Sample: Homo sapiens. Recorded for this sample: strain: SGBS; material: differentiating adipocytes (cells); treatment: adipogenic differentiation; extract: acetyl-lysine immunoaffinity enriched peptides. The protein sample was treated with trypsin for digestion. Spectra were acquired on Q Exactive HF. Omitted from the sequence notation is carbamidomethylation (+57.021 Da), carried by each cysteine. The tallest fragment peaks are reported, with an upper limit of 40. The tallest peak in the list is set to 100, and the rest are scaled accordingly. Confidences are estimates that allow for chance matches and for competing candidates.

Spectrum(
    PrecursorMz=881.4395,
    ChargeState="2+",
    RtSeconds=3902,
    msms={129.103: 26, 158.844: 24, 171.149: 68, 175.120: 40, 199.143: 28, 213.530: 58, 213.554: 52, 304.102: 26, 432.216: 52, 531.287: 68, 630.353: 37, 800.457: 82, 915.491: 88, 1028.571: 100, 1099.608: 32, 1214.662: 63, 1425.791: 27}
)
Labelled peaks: a2 at 171.149, y1 at 175.120, b2 at 199.143, y3 at 432.216, y4 at 531.287, y5 at 630.353, y6 at 800.457, y7 at 915.491, y8 at 1028.571, y9 at 1099.608, y10 at 1214.662
Sequence: VVDSM[Oxidation]DALDK[Acetyl]VVQER
Confidence: confident
Modifications: oxidation on M5 and acetylation on K10
Theoretical neutral mass: 1760.8615 Da
Precursor mass error: +1.7 ppm
Bond coverage: 10 of 14
Taxon: Homo sapiens
Order not shown by the fragments: D3-M5, Q13-E14